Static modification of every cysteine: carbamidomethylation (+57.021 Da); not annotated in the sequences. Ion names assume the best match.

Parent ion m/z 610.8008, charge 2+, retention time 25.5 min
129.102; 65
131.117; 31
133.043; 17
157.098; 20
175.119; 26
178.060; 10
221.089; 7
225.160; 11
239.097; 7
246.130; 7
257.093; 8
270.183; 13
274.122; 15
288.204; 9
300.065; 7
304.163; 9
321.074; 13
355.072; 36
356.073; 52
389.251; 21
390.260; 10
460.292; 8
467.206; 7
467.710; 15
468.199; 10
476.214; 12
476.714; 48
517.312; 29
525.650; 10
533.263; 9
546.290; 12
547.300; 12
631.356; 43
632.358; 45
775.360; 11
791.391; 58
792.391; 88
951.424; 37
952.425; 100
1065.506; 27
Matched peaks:
a2	129.102
immonium C(cam)	133.043
b2	157.098
y1	175.119
b3	270.183
y2	288.204
y3	389.251
y4	460.292
y8-H2O++	467.206
y8++	476.214
y5	517.312
y6	631.356
y7	791.391
y8	951.424
Candidate peptides: {"GVICCNGATLR": "99%"}
Modifications: only the fixed ones
Calculated monoisotopic mass: 1219.5802 Da
Matched intensity: 37%
Precursor neutral mass: 1219.587 Da

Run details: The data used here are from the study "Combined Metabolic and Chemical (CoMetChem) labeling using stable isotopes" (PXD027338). The biological source of the sample is Mus musculus. Sample conditions: strain: RAW 264.7; material: histones from macrophage cell nuclei; extract: acid extraction, chemical acetylation with 13C4,D6-acetic anhydride, tryptic digest; method: nano-LC-MS/MS, Orbitrap, DDA with inclusion list. Digestion protease: trypsin. The experiment used HCD for fragmentation.